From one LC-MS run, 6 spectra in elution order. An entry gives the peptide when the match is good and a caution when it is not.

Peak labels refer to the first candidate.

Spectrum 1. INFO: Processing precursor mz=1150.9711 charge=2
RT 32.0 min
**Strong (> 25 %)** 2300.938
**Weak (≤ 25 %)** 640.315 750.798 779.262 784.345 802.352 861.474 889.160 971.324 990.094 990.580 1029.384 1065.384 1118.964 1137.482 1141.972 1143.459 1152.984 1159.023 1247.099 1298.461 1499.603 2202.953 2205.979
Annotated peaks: no ion series assigned
Leading candidate: unidentified

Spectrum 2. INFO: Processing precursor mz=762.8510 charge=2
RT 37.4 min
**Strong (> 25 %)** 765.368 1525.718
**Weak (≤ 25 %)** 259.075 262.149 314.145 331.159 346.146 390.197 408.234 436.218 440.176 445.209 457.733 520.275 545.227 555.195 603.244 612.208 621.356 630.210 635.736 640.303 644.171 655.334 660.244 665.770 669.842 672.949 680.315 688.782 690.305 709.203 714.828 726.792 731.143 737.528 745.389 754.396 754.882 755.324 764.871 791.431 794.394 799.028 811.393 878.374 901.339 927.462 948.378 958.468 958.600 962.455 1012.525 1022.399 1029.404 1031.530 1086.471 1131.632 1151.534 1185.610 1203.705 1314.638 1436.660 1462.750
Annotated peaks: no ion series assigned
Leading candidate: unassigned

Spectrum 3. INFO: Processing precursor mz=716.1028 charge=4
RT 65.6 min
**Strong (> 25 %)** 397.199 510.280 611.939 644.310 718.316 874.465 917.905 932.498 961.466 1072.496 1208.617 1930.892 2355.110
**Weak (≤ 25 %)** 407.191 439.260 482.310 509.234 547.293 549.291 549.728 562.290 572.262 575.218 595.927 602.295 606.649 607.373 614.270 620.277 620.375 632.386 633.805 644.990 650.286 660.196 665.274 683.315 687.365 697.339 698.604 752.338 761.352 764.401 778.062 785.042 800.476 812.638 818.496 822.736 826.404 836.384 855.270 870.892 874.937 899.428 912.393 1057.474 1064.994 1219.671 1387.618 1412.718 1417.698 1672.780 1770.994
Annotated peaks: no ion series assigned
Leading candidate: not identified

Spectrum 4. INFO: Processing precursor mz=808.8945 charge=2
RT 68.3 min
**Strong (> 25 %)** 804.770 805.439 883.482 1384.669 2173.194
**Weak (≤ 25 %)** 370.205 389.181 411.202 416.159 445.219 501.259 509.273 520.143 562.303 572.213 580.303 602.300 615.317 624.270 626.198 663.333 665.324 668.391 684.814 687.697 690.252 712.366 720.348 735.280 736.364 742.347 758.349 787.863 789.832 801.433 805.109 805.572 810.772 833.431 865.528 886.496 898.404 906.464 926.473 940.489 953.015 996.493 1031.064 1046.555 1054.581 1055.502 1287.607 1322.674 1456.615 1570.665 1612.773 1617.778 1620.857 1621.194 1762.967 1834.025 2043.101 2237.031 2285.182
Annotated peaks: no ion series assigned
Leading candidate: no confident match

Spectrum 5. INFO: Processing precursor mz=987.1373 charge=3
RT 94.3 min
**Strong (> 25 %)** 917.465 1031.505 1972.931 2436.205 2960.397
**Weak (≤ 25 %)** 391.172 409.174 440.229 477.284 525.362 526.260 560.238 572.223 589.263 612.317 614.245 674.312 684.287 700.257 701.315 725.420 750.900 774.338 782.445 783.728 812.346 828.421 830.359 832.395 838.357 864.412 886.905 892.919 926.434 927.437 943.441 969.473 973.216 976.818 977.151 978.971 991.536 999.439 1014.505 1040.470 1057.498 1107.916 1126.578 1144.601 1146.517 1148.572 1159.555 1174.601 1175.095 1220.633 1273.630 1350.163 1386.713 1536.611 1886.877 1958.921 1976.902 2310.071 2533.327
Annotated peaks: no ion series assigned
Leading candidate: unassigned
Seems to contain ions of: DTANWLEINPDTGAISTR (2+, m/z 987.48): y(9)+ 917.465, y(10)+ 1031.505, b(9)+ 1057.498, y(11)+ 1144.601, y(12)+ 1273.630

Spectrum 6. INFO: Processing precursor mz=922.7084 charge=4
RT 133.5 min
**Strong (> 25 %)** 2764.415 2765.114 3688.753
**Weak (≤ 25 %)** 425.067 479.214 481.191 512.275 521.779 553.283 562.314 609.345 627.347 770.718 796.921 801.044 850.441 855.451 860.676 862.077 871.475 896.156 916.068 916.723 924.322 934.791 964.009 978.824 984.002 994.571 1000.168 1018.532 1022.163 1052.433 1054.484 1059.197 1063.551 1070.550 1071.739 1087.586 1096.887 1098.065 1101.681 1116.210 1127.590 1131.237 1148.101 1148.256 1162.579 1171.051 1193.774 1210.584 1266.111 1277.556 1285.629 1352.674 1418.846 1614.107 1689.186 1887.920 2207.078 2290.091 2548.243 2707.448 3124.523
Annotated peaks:
  609.345 b(6)-H2O+
  627.347 b(6)+
  796.921 y(13)++
  1070.550 y(9)-NH3+
  1087.586 y(9)+
  1096.887 y(28)+++
  1210.584 y(20)++
  1266.111 y(21)-NH3++
  2548.243 y(21)+
Leading candidate: LNATNIELATVQPGQNFHM(ox)FTKEELEEVIKDI
Posterior probability: 0.60

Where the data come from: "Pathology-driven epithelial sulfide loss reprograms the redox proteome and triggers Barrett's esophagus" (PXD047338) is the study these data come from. The material is from Homo sapiens. Sample details: material: esophageal biopsy. The peptides come from proteins digested with trypsin. The spectra were recorded on timsTOF Pro 2.